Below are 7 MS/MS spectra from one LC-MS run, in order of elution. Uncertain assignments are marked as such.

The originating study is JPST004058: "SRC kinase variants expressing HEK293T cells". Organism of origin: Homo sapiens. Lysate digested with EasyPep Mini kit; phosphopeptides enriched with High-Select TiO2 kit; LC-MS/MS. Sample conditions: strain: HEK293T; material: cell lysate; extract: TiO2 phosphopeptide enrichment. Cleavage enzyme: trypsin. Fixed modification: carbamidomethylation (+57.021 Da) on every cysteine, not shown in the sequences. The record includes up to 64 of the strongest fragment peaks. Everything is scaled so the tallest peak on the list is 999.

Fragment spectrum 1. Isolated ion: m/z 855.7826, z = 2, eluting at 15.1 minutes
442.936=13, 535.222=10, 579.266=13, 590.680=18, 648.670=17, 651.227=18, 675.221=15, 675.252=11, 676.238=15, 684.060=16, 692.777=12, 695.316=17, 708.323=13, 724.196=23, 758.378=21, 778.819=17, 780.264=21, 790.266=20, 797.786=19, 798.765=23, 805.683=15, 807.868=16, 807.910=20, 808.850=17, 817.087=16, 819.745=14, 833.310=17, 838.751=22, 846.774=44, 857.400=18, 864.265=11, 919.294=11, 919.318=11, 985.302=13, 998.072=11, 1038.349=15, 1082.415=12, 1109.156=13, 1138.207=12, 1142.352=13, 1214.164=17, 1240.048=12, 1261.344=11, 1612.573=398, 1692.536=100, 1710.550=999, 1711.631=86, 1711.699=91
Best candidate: DHTVS[+79.9663]GDEDY[+79.9663]CPR
Estimated probability: 60%
Next best: DHT[+79.9663]VSGDEDY[+79.9663]CPR, 30%
Labelled peaks (best match):
ion	m/z
y4	675.221
y5	790.266
parent-H2O^2+	846.774
y6	919.294
b10-H2O	1261.344
parent	1710.550

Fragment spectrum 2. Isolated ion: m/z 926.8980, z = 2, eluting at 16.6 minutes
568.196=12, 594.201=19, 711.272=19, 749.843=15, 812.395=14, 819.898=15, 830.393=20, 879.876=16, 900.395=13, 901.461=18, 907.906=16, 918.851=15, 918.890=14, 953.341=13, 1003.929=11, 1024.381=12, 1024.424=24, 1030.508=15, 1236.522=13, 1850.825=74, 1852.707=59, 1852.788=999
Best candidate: S[+79.9663]QYHDLQAPDNQQTK
Estimated probability: 40%
Next best: SQY[+79.9663]HDLQAPDNQQTK, 15%
Labelled peaks (best match):
ion	m/z
y7-H2O	812.395
y7	830.393
parent	1852.788

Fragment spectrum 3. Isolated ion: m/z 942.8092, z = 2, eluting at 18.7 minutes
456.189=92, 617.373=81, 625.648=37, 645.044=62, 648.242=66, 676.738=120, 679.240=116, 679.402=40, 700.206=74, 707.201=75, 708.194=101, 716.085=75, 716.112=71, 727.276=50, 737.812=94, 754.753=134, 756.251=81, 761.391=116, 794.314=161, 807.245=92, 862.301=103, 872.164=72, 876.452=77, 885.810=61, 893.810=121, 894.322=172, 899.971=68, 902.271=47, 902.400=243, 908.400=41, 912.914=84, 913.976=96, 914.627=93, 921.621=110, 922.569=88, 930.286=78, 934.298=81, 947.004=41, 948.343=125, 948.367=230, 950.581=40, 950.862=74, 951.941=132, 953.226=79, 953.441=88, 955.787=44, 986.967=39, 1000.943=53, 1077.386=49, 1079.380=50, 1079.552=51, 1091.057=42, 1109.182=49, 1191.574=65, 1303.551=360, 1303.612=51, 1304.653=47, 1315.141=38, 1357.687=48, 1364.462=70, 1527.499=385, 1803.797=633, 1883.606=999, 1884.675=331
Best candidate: YNDWS[+79.9663]DDDDDSNESK
Estimated probability: 60%
Labelled peaks:
ion	m/z
b5-H3PO4	648.242
y7	794.314
parent-H3PO4^2+	893.810
parent-NH3^2+	934.298

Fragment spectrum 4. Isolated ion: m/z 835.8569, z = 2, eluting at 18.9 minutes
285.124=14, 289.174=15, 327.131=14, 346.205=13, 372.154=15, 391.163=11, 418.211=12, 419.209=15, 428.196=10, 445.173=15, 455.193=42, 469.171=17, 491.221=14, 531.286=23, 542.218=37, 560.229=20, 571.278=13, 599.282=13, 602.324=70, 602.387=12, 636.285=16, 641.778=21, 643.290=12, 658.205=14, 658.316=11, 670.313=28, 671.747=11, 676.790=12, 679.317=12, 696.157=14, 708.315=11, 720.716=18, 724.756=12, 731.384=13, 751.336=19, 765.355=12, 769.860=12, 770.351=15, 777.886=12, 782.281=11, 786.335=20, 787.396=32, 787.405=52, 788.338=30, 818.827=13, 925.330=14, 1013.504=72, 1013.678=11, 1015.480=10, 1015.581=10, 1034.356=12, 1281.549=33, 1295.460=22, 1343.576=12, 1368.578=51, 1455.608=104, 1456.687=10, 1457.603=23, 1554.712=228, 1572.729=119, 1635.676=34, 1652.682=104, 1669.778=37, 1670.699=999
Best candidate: SQSSTS[+79.9663]PEGQALENR
Estimated probability: 80%
Next best: SQSST[+79.9663]SPEGQALENR, 20%
Labelled peaks (best match):
ion	m/z
b3-H2O	285.124
b4-H2O	372.154
y3	418.211
y4	531.286
b6-H3PO4	560.229
y5	602.324
b6	658.205
y13-H3PO4^2+	679.317
b8-H3PO4	786.335
y7	787.405
y9	1013.504
y11	1281.549
y12	1368.578
y13	1455.608
parent	1670.699

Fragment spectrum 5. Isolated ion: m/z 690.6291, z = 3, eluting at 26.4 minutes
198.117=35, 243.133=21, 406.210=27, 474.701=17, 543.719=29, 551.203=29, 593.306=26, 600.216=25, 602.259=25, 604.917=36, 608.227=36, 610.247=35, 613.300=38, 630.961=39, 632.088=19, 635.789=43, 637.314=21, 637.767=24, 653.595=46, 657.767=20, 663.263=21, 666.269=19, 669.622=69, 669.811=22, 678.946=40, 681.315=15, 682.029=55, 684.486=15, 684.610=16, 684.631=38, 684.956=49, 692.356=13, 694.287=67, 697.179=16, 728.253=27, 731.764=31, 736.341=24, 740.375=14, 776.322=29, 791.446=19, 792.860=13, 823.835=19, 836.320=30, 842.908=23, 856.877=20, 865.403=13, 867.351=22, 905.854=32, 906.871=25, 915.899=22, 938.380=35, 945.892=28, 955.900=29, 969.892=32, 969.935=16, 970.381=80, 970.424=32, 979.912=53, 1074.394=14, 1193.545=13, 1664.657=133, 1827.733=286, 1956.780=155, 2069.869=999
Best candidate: LEY[+79.9663]NYNSHNVYIM[+15.9949]ADK
Estimated probability: 55%
Next best: LEYNYNSHNVY[+79.9663]IM[+15.9949]ADK, 35%
Labelled peaks (best match):
ion	m/z
b2	243.133
b8^2+	551.203
y5	593.306
b4	600.216
b9^2+	608.227
b10^2+	657.767
parent-H2O^3+	684.631
parent-NH3^3+	684.956
y6-CH4SO	692.356
y13^2+	792.860
y14-NH3^2+	905.854
y15-H2O^2+	969.892
y15-NH3^2+	970.381
y10	1193.545
y14	1827.733
y15	1956.780
parent	2069.869

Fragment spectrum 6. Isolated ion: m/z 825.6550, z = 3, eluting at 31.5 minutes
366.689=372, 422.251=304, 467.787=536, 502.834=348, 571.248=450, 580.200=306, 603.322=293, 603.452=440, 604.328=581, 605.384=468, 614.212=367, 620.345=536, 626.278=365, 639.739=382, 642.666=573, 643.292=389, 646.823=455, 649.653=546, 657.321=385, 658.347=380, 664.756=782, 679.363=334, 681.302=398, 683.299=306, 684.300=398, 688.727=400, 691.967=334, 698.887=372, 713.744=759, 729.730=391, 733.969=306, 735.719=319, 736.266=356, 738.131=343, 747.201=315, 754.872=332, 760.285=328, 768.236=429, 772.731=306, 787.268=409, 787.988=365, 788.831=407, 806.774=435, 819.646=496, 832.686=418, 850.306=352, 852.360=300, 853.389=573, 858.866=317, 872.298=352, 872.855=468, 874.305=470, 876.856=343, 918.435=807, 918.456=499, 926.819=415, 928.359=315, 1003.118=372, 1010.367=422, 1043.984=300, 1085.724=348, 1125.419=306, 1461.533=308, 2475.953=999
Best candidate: HSSY[+79.9663]PAGTEDDEGMGEEPSPFR
Estimated probability: 80%
Next best: HSS[+79.9663]YPAGTEDDEGMGEEPSPFR, 5%
Labelled peaks (best match):
ion	m/z
y6^2+	366.689
y5	603.322
b13^2+	713.744
parent-H2O^3+	819.646
b16^2+	872.298
y16^2+	876.856
y8	918.435
b9	1010.367

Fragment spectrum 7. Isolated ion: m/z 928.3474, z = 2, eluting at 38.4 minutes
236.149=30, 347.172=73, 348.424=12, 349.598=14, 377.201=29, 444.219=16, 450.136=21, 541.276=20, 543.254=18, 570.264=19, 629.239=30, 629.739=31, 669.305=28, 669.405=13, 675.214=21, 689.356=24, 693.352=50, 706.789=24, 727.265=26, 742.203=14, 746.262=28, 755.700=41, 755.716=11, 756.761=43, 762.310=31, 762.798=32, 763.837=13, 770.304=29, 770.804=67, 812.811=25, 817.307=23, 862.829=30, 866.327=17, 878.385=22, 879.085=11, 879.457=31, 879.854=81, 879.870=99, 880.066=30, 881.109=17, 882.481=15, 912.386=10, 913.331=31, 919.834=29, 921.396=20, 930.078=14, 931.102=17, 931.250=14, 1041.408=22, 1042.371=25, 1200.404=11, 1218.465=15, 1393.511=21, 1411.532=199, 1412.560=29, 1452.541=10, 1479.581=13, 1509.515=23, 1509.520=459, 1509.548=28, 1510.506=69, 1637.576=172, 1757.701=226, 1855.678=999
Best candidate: FAQPGS[+79.9663]FEY[+79.9663]EYAMR
Estimated probability: 95%
Labelled peaks:
ion	m/z
b3	347.172
y3	377.201
b4	444.219
b6-H3PO4	570.264
y9-H3PO4^2+	629.239
y9-H3PO4^2+ M+1	629.739
y5	669.305
y11-H2O^2+	746.262
y12-H3PO4^2+	770.304
parent-NH3^2+	919.834
b10-H3PO4	1218.465
y11-H3PO4	1411.532
b12-H3PO4	1452.541
y11	1509.515
y12	1637.576
parent	1855.678